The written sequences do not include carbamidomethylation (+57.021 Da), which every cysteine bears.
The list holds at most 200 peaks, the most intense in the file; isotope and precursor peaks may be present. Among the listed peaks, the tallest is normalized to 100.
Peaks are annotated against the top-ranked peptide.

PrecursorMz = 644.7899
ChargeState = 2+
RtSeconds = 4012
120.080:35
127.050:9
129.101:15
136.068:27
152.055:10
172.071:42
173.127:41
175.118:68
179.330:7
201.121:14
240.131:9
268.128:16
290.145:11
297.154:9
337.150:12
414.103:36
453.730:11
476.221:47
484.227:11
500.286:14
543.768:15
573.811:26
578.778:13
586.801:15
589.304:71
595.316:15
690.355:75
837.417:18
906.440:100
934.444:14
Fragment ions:
* 175.118 = y1
* 290.145 = y2
* 476.221 = y3
* 589.304 = y4
* 690.355 = y5
* 837.417 = y6
* 172.071 = b2
* 906.440 = y7-H3PO4
* 453.730 = y7-H3PO4 2+
* 268.128 = b3-NH3
* 120.080 = Imm-F
Ranking:
* NGIS[+79.9663]FTIWDR 99%
Modified residues: phosphorylation on S4
Molecular formula: C55H82N15O19P
Calculated mass: 1287.5649 Da
Cleavages seen: 7 of 9
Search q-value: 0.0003
Protein match: Ubiquitin-like modifier-activating enzyme 6 (UBA6, A0AVT1)
Organism: Homo sapiens

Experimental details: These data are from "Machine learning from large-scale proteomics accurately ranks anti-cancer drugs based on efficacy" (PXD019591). Sample organism: Homo sapiens. Recorded for this sample: material: cancer cell line. The proteins were cleaved with trypsin. These spectra were measured on Q Exactive Plus.